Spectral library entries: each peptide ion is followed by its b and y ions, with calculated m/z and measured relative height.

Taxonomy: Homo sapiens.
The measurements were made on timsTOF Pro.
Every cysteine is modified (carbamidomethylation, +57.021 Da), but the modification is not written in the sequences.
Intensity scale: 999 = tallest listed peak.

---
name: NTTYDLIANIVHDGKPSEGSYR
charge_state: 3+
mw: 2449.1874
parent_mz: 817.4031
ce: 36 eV
masses: [317.15,480.21,482.24,548.26,595.24,666.32,698.31,708.32,722.86,764.38,779.88,795.36,815.40,821.40,871.94,876.95,892.44,928.49,980.48,986.00,1006.48,1067.53,1095.51,1118.06,1119.57,1232.57]
heights: [305,384,655,655,626,446,801,390,502,231,830,474,677,277,508,435,226,593,237,999,395,525,288,672,497,231]
annotation: ["b3","b4","y4","y10 2+","b5","y12 2+","y6","b6","y13 2+","b14 2+","y14 2+","y7","y15 2+","b7","y16 2+","b16 2+","b8","y17 2+","y9","y18 2+","b9","y19 2+","y10","y20 2+","b10","y11"]

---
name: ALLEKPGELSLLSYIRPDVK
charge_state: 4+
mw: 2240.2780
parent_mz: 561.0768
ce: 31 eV
masses: [298.21,458.26,476.28,489.27,545.82,614.36,709.42,727.45,838.47,843.97,890.51,892.52,977.54,1090.63,1290.74]
heights: [459,674,67,814,621,621,555,466,999,644,466,525,474,873,192]
annotation: ["b3","y4","b9 2+","y8 2+","y9 2+","y5","b7","y6","b8","y15 2+","y7","b16 2+","y8","y9","y11"]

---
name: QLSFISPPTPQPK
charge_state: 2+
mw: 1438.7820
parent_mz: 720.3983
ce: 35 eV
masses: [329.18,469.28,476.25,570.32,589.33,667.38,676.37,764.43,773.42,851.46,964.55,971.52,1111.61,1198.65]
heights: [628,726,613,250,999,182,598,779,386,659,469,303,325,242]
annotation: ["b3","y4","b4","y5","b5","y6","b6","y7","b7","y8","y9","b9","y10","y11"]

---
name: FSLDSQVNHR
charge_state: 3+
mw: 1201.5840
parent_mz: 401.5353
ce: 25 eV
masses: [312.18,327.18,426.22,525.29,528.27,653.35,740.38,855.41]
heights: [999,621,714,437,965,378,579,655]
annotation: ["y2","y5 2+","y3","y4","y9 2+","y5","y6","y7"]

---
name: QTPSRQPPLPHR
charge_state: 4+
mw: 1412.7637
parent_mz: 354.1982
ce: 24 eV
masses: [312.18,409.23,522.31,570.30,619.37,643.36]
heights: [755,999,988,921,955,266]
annotation: ["y2","y3","y4","b5","y5","y11 2+"]

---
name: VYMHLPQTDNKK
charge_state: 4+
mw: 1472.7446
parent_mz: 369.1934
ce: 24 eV
masses: [275.21,389.25,415.72,605.33,606.31,830.44]
heights: [688,999,577,833,588,100]
annotation: ["y2","y3","y7 2+","y5","y10 2+","y7"]

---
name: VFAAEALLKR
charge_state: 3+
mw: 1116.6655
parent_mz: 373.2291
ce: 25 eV
masses: [300.71,416.30,529.38,600.42,729.46,800.50,871.54]
heights: [999,999,579,970,854,883,854]
annotation: ["y5 2+","y3","y4","y5","y6","y7","y8"]

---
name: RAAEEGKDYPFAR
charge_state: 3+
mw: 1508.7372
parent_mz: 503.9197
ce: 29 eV
masses: [299.18,393.22,428.23,429.21,448.73,477.25,490.28,510.74,557.27,559.27,614.29,653.34,677.33,742.38,768.37,857.41,896.46,953.48,1020.47]
heights: [337,999,392,701,309,262,745,682,555,436,329,999,147,226,452,163,99,135,163]
annotation: ["b3","y3","b4","b8 2+","y7 2+","y8 2+","y4","b9 2+","b5","b10 2+","b6","y5","y12 2+","b7","y6","b8","y7","y8","b9"]

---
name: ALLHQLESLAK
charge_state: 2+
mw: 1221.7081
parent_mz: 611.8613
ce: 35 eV
masses: [418.27,435.27,547.31,563.33,660.39,676.41,788.45,805.46,892.49,925.51,1005.57,1038.59,1076.61]
heights: [409,999,239,793,467,314,524,173,384,264,149,99,487]
annotation: ["y4","b4","y5","b5","y6","b6","y7","b7","b8","y8","b9","y9","b10"]

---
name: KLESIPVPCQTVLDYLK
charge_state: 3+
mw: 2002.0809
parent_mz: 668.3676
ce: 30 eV
masses: [334.70,371.23,423.26,458.26,538.29,571.34,618.82,750.44,767.47,773.42,851.49,979.55,1236.63]
heights: [601,559,768,552,538,580,999,265,664,726,161,391,440]
annotation: ["b6 2+","b3","y3","b4","y4","b5","y10 2+","y6","b7","y13 2+","y7","y8","y10"]